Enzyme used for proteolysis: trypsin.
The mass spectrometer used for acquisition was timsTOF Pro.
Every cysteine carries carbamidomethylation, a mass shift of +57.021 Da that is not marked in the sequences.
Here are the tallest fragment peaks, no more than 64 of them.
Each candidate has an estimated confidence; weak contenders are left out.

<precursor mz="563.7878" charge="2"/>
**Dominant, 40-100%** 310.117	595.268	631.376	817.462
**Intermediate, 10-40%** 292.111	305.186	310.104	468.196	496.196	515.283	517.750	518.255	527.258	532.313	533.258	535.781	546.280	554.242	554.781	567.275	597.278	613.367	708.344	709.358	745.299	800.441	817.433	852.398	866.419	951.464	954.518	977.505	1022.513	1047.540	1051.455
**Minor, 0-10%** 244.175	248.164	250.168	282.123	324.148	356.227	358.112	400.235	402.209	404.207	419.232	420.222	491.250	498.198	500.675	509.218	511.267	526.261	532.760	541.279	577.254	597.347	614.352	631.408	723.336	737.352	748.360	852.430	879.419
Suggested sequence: GDHWVLNGTK
Reliability: 99%
Mods: none
Chemical formula: C50H75N15O15
Monoisotopic mass: 1125.5567 Da
Share of listed intensity explained: 57%
Backbone bonds with an ion: 7 of 9
Measured neutral mass: 1125.561 Da
Residues whose order the peaks leave open: G1-D2, T9-K10
Identified fragments:
m/z 248.164: y2
m/z 282.123: a3
m/z 292.111: b3-18
m/z 305.186: y3
m/z 310.117: b3
m/z 324.148: int. HW
m/z 400.235: y7-18(2+)
m/z 402.209: y4-17
m/z 419.232: y4
m/z 496.196: b4
m/z 515.283: y5-17
m/z 526.261: y9-18(2+)
m/z 532.313: y5
m/z 554.781: parent-18(2+)
m/z 567.275: a5
m/z 577.254: b5-18
m/z 595.268: b5
m/z 613.367: y6-18
m/z 614.352: y6-17
m/z 631.376: y6
m/z 708.344: b6
m/z 800.441: y7-17
m/z 817.462: y7
m/z 879.419: b8
m/z 954.518: y8